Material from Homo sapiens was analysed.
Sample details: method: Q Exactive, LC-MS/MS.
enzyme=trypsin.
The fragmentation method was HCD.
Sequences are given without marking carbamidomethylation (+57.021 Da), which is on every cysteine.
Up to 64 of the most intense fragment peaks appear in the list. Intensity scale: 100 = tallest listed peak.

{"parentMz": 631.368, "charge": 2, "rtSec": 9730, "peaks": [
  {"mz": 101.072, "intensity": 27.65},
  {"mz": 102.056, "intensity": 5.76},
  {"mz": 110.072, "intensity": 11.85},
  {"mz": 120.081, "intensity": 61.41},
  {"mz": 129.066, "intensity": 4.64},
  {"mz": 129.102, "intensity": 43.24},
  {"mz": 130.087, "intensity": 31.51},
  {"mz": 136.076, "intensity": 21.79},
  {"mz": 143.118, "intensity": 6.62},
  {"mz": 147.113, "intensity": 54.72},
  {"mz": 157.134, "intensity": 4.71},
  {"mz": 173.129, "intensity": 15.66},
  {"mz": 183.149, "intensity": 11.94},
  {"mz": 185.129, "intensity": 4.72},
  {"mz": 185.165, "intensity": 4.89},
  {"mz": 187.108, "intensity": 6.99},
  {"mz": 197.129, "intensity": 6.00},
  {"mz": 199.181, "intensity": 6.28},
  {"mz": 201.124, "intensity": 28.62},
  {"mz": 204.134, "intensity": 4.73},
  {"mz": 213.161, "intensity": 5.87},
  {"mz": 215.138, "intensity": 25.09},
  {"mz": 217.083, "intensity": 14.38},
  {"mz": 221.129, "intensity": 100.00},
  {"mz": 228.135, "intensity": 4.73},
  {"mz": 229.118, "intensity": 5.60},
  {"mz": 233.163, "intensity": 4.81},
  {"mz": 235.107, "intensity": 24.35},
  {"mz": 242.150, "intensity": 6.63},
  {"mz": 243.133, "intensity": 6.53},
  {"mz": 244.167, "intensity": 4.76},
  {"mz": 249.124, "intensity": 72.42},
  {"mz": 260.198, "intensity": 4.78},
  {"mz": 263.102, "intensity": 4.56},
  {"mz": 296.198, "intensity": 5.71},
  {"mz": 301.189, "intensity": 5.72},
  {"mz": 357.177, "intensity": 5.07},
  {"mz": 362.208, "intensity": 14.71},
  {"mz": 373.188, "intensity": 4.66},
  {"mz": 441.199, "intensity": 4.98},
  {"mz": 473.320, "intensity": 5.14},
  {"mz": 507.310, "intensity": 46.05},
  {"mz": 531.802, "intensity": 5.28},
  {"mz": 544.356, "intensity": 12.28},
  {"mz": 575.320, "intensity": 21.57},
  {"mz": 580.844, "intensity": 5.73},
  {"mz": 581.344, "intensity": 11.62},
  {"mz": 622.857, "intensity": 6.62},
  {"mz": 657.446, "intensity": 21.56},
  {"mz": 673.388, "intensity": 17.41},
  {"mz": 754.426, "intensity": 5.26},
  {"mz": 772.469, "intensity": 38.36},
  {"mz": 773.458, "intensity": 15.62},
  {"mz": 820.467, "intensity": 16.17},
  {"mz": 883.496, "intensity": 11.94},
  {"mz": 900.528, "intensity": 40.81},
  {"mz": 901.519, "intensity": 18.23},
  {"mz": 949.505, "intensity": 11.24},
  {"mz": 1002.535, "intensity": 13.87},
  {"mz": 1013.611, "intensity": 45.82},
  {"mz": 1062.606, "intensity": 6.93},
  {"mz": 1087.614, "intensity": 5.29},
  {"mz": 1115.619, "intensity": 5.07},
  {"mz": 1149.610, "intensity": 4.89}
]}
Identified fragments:
y1 +K: 147.11
y2 +I: 260.20
y4 +RG: 473.32
y5 +A: 544.36
y6 +L: 657.45
y7 +D: 772.47
y8 +Q: 900.53
y9 +L: 1013.61
y9++: 507.31
y10++ +F: 580.84
b2 +TF: 249.12
b3 +L: 362.21
b9: 1002.54
b10 +I: 1115.62
y1-H2O: 129.10
y1-NH3: 130.09
y8-NH3: 883.50
a2: 221.13
prec-NH3++: 622.86
int LA-CO: 157.13
int LA: 185.13
int DL-CO: 201.12
int DL: 229.12
int LQ: 242.15
int LQD: 357.18
imm Q: 101.07
imm F: 120.08
Best candidate: TFLQDLARGIK
Certainty: 0.99
Modified residues: none
Calculated mass: 1260.7190 Da
Source protein: Etoposide-induced protein 2.4 homolog (EI24, O14681)
Position in protein: 7-17
Order not shown by the fragments: R8-G9